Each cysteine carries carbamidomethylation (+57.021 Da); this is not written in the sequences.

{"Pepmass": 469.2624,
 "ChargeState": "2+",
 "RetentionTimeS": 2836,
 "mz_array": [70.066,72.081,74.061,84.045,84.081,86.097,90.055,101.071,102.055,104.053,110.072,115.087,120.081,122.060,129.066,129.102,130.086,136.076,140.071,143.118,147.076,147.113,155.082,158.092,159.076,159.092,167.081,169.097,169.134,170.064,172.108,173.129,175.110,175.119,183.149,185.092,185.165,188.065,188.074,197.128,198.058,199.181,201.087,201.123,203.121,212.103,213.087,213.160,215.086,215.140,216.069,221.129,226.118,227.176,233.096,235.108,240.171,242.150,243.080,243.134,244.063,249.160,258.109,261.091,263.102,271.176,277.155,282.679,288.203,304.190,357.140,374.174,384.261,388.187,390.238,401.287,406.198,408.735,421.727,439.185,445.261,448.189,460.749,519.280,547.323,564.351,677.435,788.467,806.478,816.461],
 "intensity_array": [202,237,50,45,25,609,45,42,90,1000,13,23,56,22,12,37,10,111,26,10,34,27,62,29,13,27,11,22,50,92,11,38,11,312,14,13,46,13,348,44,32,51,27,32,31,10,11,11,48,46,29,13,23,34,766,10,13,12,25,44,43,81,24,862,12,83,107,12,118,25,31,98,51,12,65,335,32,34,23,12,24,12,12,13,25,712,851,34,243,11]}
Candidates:
  MELYLIR | firm, 99%
Mods: none
Share of listed intensity explained: 76%
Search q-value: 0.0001
Source protein: Uncharacterized protein sll0400 (sll0400, Q55129)
Protein positions: 1-7
Species: Synechocystis sp.
Neutral mass: 936.510 Da
Assignments: immonium M = 104.053; b(2) = 261.091; y(5) = 677.435; a(2) = 233.096; y(4) = 564.351; immonium L/I = 86.097; y(3) = 401.287; y(1) = 175.119; y(6) = 806.478; y(2) = 288.203; immonium Y = 136.076; int(LY) = 277.155; b(3) = 374.174; immonium E = 102.055; y(2)-NH3 = 271.176; int(LY-CO) = 249.160; int(LYL) = 390.238; y(3)-NH3 = 384.261; int(LI-CO) = 199.181; int(EL-CO) = 215.140; immonium E-H2O = 84.045; int(EL) = 243.134; int(LI) = 227.176; y(6)-H2O = 788.467; int(ELY) = 406.198; y(1)-NH3 = 158.092; y(4)-NH3 = 547.323; b(2)-H2O = 243.080; int(ELYL) = 519.280; int(ELY-H2O) = 388.187; prec-NH3++ = 460.749; y(4)++ = 282.679

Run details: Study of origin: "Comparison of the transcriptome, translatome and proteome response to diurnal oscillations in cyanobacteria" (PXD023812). Organism(s): Synechocystis sp. PCC 6803 substr. GT-I. Recorded for this sample: strain: PCC 6803 substrain GT-I; material: cells; medium: BG-11; setting: turbidostat photobioreactor, artificial day-night light regime, 7% CO2. Proteins were digested with trypsin. Note that the data were acquired on Q Exactive HF with HCD fragmentation.